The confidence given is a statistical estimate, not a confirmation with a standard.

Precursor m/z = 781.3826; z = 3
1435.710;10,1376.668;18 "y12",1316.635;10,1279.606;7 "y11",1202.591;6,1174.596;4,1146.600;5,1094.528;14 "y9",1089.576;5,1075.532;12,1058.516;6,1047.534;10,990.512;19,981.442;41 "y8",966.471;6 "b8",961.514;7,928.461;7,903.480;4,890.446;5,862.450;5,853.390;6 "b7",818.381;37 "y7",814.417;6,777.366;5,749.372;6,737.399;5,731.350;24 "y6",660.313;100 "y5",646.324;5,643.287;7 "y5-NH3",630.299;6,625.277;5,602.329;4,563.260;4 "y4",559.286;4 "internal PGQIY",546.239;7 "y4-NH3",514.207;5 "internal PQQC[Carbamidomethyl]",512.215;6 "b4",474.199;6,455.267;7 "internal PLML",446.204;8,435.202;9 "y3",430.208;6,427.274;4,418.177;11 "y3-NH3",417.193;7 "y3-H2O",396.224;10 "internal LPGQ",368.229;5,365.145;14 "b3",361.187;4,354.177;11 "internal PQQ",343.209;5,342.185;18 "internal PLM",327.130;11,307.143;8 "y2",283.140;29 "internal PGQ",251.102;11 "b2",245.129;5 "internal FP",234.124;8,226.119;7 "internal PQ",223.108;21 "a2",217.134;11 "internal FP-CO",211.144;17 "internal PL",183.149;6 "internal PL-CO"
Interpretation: SYNFPLMLPGQIYSAPQQC[Carbamidomethyl]K, 99%
Modified residues: carbamidomethylation on C19
Formula: C106H160N26O30S2
Monoisotopic mass: 2341.1235 Da
Error: +1.0 ppm
Bond coverage: 14 of 19
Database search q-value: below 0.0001

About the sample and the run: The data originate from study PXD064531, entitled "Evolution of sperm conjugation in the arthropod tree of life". The sample: organism: Cuerna striata; material: spermatostyles (pooled from several males); extract: SDS-PAGE gel slice, in-gel tryptic digest; fraction: gel slice 3. Protease: trypsin. The instrument used was Orbitrap Fusion Lumos.